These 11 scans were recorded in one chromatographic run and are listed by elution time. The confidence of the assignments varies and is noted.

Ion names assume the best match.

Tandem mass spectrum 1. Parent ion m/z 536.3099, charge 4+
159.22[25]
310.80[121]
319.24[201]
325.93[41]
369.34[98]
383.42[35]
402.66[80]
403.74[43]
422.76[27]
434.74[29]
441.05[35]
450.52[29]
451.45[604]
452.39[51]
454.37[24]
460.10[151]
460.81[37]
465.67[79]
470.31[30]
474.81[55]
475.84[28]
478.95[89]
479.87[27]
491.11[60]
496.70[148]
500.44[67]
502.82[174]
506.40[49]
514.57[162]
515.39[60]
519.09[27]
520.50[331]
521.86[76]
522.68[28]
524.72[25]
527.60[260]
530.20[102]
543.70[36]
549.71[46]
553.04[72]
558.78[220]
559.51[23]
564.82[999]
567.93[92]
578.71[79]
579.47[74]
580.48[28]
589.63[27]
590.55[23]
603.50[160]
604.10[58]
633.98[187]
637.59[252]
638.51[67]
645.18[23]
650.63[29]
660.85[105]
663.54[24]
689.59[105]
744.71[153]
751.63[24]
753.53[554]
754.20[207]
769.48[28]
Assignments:
- imm. W, 159.22
- y(2)++, 319.24
- b(1)++, 369.34
- y(1), 451.45
- y(1) 13C, 452.39
- b(5)++, 567.93
- b(6)++, 603.50
- y(2), 637.59
- y(2) 13C, 638.51
- b(7)++, 660.85
- b(8)++, 689.59
- b(9)++, 753.53
Top hit: [TMTpro]-K[TMTpro]PNEGADGQWK[TMTpro]
Match confidence: 90%

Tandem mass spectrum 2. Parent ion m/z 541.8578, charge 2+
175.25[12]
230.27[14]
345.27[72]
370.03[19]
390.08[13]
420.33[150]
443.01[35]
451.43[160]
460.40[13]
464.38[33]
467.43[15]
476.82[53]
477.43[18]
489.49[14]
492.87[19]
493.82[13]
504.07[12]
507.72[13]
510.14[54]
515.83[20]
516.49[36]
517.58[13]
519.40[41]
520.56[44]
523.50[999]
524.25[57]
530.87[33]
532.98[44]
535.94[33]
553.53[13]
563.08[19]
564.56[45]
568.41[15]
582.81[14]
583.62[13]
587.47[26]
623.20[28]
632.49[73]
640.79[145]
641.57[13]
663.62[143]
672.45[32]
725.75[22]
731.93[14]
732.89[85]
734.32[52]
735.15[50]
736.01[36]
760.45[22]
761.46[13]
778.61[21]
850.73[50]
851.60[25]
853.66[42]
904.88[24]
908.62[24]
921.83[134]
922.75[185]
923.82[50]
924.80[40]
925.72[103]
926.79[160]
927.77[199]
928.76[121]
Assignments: nothing assigned
Top hit: not identified

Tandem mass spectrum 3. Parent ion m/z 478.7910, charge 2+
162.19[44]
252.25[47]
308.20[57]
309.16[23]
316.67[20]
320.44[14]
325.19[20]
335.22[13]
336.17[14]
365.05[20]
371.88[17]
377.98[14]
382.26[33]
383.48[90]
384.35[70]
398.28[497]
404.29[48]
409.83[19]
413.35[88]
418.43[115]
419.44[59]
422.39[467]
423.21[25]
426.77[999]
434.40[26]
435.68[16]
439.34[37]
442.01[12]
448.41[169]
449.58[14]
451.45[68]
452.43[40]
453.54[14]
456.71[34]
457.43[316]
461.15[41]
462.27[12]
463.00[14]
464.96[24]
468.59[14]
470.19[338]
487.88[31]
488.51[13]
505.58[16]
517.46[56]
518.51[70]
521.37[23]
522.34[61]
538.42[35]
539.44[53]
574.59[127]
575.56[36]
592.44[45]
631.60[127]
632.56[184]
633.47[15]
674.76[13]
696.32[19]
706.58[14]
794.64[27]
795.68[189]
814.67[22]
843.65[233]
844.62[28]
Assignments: nothing assigned
Top hit: unknown

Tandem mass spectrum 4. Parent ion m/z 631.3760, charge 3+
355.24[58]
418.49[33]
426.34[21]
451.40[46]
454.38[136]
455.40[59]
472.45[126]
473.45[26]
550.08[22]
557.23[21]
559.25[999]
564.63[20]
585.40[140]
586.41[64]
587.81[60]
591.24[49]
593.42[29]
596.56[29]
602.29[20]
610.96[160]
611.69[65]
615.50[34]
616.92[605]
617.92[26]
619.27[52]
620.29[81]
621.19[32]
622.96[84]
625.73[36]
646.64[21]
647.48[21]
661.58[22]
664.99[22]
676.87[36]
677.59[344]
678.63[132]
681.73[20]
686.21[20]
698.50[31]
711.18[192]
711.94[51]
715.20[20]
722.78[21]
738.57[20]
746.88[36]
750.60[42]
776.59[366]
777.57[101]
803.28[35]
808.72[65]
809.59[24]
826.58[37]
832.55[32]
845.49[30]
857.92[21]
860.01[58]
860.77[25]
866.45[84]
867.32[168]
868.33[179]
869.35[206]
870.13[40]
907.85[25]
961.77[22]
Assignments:
- b(1), 418.49
- y(4)-H2O or y(9)+++, 454.38
- y(4), 472.45
- y(4) 13C, 473.45
- y(7)++, 559.25
- b(3), 661.58
- b(7)++, 711.18
- b(4), 776.59
- b(4) 13C, 777.57
Top hit: [TMTpro]-INEDPK[TMTpro]DALLR
Match confidence: 50%
Other possibilities: something else (prob. 50%)

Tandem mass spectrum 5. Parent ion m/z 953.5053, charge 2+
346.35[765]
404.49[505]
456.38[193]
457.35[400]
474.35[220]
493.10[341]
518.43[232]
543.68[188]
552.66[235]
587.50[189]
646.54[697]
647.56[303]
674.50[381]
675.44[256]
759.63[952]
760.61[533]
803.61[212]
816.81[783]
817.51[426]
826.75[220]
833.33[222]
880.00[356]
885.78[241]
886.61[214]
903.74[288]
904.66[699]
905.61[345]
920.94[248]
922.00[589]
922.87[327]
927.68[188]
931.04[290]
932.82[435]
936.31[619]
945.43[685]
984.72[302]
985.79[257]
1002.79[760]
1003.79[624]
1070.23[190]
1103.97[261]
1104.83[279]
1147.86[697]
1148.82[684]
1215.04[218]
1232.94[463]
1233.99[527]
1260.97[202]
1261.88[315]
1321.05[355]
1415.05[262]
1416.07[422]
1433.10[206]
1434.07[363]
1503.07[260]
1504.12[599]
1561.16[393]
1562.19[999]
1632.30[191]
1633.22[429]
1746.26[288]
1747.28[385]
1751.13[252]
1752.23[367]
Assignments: nothing assigned
Top hit: not identified

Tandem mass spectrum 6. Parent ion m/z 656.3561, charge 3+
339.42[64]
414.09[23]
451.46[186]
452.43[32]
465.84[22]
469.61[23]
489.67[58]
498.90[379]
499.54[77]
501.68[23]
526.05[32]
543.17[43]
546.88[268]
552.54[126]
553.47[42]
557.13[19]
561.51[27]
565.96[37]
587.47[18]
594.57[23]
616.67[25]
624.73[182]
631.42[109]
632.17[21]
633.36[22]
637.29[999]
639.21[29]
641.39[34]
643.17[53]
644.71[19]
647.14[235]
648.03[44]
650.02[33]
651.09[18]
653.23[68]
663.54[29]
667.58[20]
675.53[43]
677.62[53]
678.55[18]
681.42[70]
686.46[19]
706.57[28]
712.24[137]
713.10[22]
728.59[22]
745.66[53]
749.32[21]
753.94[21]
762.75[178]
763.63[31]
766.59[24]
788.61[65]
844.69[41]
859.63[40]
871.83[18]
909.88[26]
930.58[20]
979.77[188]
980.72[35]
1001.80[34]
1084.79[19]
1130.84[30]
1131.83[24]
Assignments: nothing assigned
Top hit: unidentified

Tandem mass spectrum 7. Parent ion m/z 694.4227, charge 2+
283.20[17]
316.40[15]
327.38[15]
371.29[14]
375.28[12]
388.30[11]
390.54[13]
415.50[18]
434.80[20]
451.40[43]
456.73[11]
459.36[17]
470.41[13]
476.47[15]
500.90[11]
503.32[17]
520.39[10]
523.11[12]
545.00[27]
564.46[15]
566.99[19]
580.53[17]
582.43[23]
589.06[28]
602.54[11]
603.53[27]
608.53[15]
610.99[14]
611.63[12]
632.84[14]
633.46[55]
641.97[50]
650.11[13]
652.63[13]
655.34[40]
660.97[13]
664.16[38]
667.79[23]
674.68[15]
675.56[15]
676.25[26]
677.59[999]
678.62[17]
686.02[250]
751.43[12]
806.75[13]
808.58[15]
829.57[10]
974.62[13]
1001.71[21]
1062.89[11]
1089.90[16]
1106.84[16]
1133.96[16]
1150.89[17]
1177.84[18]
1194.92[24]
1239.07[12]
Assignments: nothing assigned
Top hit: none found

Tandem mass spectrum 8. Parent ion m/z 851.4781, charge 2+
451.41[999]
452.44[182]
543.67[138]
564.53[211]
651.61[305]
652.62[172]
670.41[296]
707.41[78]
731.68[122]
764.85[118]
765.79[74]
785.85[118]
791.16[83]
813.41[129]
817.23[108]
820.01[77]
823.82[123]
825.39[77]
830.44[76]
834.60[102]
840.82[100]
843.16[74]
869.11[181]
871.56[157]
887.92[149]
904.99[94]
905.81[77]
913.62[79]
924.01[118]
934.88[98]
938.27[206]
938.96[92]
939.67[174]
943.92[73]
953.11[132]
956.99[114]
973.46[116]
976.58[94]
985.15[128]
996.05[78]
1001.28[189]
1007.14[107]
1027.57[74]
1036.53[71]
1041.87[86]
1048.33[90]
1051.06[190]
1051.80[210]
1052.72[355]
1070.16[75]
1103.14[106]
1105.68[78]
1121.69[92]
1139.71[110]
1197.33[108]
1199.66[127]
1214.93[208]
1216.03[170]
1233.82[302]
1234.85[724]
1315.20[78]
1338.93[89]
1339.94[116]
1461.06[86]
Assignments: nothing assigned
Top hit: not identified

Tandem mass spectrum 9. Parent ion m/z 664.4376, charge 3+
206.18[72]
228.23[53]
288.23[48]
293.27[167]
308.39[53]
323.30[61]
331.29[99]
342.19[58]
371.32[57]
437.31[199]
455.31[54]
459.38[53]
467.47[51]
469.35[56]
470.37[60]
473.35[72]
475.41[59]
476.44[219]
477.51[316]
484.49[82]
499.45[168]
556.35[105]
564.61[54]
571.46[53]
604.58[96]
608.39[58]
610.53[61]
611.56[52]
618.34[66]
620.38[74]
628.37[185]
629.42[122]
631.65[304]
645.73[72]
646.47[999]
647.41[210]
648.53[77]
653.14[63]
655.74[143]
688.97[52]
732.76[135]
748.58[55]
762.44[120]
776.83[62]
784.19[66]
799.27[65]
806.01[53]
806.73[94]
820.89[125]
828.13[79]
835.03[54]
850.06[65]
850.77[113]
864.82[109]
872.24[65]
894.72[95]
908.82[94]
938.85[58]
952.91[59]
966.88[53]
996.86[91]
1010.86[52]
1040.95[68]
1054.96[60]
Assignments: nothing assigned
Top hit: unassigned

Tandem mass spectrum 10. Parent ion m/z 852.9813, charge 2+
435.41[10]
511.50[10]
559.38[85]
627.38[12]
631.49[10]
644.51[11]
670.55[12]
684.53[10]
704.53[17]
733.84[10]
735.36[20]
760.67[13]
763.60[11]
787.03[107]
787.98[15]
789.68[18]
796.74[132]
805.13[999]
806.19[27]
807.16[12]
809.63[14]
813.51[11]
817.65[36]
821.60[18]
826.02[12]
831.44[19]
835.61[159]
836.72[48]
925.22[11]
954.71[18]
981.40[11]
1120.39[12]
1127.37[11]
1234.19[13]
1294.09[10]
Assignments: nothing assigned
Top hit: none found

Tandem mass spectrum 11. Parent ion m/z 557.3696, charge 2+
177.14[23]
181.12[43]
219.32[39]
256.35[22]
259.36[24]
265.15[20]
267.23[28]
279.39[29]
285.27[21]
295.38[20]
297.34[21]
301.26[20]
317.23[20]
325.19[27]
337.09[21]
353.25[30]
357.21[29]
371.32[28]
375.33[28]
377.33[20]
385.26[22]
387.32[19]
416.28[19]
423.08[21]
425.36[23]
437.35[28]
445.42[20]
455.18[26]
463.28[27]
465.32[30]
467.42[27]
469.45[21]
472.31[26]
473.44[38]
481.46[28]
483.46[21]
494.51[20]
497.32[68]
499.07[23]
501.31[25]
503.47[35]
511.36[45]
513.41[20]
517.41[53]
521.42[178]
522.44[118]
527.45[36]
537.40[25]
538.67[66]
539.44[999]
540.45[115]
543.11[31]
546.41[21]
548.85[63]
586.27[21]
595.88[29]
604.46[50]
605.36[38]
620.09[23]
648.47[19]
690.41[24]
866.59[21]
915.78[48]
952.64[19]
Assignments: nothing assigned
Top hit: none found

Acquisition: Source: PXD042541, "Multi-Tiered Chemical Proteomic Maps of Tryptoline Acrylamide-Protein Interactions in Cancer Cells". This sample is of Homo sapiens origin. Human cancer cells treated with alkynylated stereoprobes; labelled proteins enriched and analysed by multiplexed chemoproteomic LC-MS/MS on Orbitrap Fusion/Eclipse. Experimental condition: strain: Ramos; material: cells. The protease used was trypsin. Spectra were acquired by CID fragmentation. The fragment scans are low resolution (about ±0.5 m/z).